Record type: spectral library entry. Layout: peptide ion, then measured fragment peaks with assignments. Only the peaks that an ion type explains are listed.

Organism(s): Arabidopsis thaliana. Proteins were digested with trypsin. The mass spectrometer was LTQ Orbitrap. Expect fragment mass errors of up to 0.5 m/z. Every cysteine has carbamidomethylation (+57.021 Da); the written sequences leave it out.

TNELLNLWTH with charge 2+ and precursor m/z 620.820
199.13 4 b2-NH3+
216.05 13 b2+
257.09 9 y2+
328.13 5 b3-NH3+
345.15 17 b3+
425.16 3 y3-H2O+
430.23 2 a4+
440.18 6 b4-H2O+
441.16 16 b4-NH3+
443.15 79 y3+
444.33 5 y3+ iso1
458.24 25 b4+
553.24 19 b5-H2O+
554.14 20 b5-NH3+
556.27 28 y4+
557.18 4 y4+ iso1
611.75 41 precursor-H2O++
667.24 7 b6-H2O+
668.23 17 b6-NH3+
670.26 100 y5+
671.35 19 y5+ iso1
685.23 11 b6+
780.48 11 b7-H2O+
781.27 43 b7-NH3+
782.30 9 b7-NH3+ iso1
783.36 88 y6+
784.45 22 y6+ iso1
798.31 29 b7+
799.29 7 b7+ iso1
896.35 50 y7+
897.34 13 y7+ iso1
966.60 3 b8-H2O+
967.34 13 b8-NH3+
968.27 4 b8-NH3+ iso1
984.32 5 b8+
1007.47 5 y8-H2O+
1025.42 49 y8+
1026.49 11 y8+ iso1
1085.34 5 b9+
1086.42 2 b9+ iso1
ID confidence: 99%